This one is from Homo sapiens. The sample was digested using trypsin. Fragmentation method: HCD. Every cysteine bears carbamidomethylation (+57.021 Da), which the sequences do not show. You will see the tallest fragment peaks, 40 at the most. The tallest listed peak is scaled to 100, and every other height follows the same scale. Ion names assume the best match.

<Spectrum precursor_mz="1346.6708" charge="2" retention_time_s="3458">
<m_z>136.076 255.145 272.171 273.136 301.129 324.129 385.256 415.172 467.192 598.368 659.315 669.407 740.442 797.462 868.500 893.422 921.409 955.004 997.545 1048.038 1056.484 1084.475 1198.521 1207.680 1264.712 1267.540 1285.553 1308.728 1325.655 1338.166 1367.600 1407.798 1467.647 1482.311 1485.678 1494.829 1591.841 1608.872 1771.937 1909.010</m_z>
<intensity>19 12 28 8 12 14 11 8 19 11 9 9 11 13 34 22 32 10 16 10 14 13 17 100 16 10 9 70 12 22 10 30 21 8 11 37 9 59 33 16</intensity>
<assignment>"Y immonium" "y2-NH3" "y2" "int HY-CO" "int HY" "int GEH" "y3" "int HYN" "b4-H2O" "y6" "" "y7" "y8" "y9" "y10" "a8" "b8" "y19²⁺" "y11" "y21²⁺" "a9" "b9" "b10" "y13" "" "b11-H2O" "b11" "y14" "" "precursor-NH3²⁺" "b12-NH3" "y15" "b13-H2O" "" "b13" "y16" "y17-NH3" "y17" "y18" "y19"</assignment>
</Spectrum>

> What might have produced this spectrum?
YAYSLGEHYNSVTPLEAGAAGGVLPR (near certain)

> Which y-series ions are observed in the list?
y2, y3, y6, y7, y8, y9, y10, y11, y13, y14, y15, y16, y17, y18, y19 and y21.